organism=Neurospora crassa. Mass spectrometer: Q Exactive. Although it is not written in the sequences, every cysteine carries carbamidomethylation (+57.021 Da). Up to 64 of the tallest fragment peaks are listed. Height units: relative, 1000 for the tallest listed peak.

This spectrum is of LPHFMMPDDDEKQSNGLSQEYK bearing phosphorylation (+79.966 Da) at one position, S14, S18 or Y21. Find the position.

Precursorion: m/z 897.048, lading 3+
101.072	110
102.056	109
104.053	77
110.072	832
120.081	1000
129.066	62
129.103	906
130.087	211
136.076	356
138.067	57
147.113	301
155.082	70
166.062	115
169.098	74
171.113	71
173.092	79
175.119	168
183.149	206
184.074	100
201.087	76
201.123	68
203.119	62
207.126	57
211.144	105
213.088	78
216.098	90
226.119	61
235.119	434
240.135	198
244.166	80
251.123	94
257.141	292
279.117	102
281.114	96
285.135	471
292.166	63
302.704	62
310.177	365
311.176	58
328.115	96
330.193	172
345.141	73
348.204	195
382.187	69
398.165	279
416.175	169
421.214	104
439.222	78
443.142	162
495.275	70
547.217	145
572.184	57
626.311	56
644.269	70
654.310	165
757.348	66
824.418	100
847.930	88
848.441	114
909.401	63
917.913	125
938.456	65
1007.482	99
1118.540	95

There is a fit between y5 at 654.310, y7 at 824.418 and y8 at 938.456 and S14, and none between y5 at 654.310, y7 at 824.418 and y8 at 938.456 and S18. Modification at S14 explains y2 at 310.177, y5 at 654.310 and y7 at 824.418; modification at Y21 does not. The modified residue is S14: LPHFMMPDDDEKQS[+79.9663]NGLSQEYK.

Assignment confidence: 99%
Matched peaks: 101.072 (immonium Q), 102.056 (immonium E), 104.053 (immonium M), 110.072 (immonium H), 120.081 (immonium F), 129.103 (y1-H2O), 130.087 (y1-NH3), 136.076 (immonium Y), 147.113 (y1), 171.113 (int(GL)), 183.149 (a2), 201.123 (int(LS)), 207.126 (int(PH-CO)), 211.144 (b2), 213.088 (int(PD)), 216.098 (int(SQ)), 235.119 (int(PH)), 251.123 (int(FM-CO)), 257.141 (int(HF-CO)), 279.117 (int(FM)), 285.135 (int(HF)), 292.166 (y2-H2O), 310.177 (y2), 311.176 (y2 13C), 328.115 (int(PDD)), 330.193 (b3-H2O), 345.141 (int(SQE)), 348.204 (b3), 382.187 (int(PHF)), 416.175 (int(HFM)), 421.214 (y3-H2O), 439.222 (y3), 443.142 (int(PDDD)), 495.275 (b4), 547.217 (int(HFMM)), 572.184 (int(PDDDE)), 626.311 (b5), 644.269 (int(PHFMM)), 654.310 (y5), 757.348 (b6), 824.418 (y7), 917.913 (y16-H3PO4^2), 938.456 (y8), 1007.482 (y9-H3PO4)